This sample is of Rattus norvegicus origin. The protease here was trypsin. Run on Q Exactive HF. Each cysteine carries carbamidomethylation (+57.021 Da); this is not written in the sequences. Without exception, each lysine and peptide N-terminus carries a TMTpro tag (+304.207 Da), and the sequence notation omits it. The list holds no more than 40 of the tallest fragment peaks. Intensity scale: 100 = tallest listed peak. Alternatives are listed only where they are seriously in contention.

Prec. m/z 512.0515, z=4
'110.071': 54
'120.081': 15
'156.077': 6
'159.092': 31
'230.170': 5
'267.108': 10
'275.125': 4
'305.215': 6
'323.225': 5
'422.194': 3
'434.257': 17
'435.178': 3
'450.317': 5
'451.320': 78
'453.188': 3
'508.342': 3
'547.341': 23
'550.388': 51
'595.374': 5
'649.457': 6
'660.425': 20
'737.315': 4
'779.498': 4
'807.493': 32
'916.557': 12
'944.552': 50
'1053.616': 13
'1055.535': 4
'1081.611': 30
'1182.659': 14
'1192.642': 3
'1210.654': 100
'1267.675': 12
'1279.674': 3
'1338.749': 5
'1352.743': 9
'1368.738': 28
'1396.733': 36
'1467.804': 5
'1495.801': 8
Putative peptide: ELLFHHEWVVK (prob. 99%)
Mods: only the fixed ones
Calculated mass: 2044.1755 Da
Error: +0.7 ppm
Share of listed intensity explained: 91%
Bond coverage: 10 of 10
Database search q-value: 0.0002
Protein match: Transportin-1 (Tnpo1, F1LQP9)
Residues: 390-400
Observed mass: 2044.177 Da
Fragment annotation:
immonium H 110.071
immonium F 120.081
immonium W 159.092
internal HE 267.108
internal HH 275.125
whole tag 305.215
internal FHH 422.194
b1+ 434.257
internal HEW-H2O 435.178
y1+ 451.320
internal HEW 453.188
b2+ 547.341
y2+ 550.388
y3+ 649.457
b3+ 660.425
a4+ 779.498
b4+ 807.493
a5+ 916.557
b5+ 944.552
a6+ 1053.616
b6+ 1081.611
a7+ 1182.659
b7-H2O+ 1192.642
b7+ 1210.654
y8-NH3+ 1368.738
b8+ 1396.733
a9+ 1467.804
b9+ 1495.801